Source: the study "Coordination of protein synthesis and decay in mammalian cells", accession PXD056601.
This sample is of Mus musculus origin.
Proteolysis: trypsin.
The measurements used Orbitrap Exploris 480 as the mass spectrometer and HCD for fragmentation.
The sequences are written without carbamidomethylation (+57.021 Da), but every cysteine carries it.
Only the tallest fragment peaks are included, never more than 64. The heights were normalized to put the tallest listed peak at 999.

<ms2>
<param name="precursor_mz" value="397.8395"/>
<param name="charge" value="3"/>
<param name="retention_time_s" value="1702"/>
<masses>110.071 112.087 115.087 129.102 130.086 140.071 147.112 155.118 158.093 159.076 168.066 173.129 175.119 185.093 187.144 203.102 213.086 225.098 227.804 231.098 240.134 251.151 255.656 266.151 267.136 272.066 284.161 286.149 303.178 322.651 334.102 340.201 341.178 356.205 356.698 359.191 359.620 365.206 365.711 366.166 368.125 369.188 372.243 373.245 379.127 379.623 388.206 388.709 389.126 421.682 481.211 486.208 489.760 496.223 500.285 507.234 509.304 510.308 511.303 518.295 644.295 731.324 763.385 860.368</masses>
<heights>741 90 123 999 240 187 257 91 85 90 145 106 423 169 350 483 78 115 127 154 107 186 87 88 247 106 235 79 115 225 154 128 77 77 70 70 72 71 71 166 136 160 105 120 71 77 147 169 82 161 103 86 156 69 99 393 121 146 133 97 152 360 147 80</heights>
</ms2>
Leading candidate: TETESHSNMR [0.99]
Mods: none; Elemental formula: C45H74N16O20S; Calculated monoisotopic mass: 1190.4986 Da; Error: -1.6 ppm; Matched intensity: 34%; Source protein: Pericentriolar material 1 protein (Pcm1, Q9R0L6); Measured neutral mass: 1190.497 Da; Order not fixed by the main ion series: T1-E2, S7-M9
Assigned peaks: 110.071: imm. H, 112.087: imm. R-NH3, 158.093: y1-NH3, 175.119: y1, 203.102: a2, 213.086: b2-H2O, 231.098: b2, 322.651: y5^2, 366.166: y6^2, 421.682: y7-H2O^2, 481.211: y8^2, 507.234: y4, 644.295: y5, 731.324: y6, 860.368: y7